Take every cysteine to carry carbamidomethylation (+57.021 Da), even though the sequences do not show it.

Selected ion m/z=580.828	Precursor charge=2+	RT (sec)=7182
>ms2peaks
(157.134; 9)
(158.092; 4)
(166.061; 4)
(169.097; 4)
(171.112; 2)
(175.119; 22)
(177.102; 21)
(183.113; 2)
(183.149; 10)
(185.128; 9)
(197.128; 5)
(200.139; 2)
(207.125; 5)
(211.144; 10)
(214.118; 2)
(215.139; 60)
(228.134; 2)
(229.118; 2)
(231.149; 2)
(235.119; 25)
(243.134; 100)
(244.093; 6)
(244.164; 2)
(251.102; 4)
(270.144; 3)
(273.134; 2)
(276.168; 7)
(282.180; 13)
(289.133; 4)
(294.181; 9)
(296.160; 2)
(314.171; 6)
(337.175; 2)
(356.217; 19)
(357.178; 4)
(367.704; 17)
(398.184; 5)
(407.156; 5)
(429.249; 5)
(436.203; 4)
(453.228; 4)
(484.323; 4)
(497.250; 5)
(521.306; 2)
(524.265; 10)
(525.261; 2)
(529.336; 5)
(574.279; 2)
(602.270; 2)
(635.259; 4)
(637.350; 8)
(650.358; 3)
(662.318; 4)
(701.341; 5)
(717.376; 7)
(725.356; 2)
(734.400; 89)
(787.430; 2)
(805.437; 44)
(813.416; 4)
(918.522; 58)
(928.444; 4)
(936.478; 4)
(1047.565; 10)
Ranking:
1) IEIAPLAFMR	0.99
Modified residues: none
Chemical formula: C54H89N13O13S
Bond coverage: 8 of 9
Organism: Ruegeria pomeroyi
Measured neutral mass: 1159.641 Da
Residues whose order the peaks leave open: F8-M9
Fragment annotation:
175.119 → y1
453.228 → y3
524.265 → y4
637.350 → y5
734.400 → y6
367.704 → y6(2+)
805.437 → y7
918.522 → y8
1047.565 → y9
243.134 → b2
356.217 → b3
158.092 → y1-NH3
289.133 → y2-NH3
436.203 → y3-NH3
717.376 → y6-NH3
215.139 → a2
157.134 → int. IA-CO
169.097 → int. AP
183.149 → int. PL-CO
185.128 → int. IA
211.144 → int. PL
282.180 → int. IAP
296.160 → int. EIA-H2O
314.171 → int. EIA
429.249 → int. PLAF

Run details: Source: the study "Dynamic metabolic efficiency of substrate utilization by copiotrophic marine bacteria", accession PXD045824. Species listed for the study: Alteromonas macleodii and Ruegeria pomeroyi DSS-3. Sample conditions: strain: DSS-3; material: cells; medium: acetate. Proteins were digested with trypsin. Spectra were acquired on Orbitrap Fusion.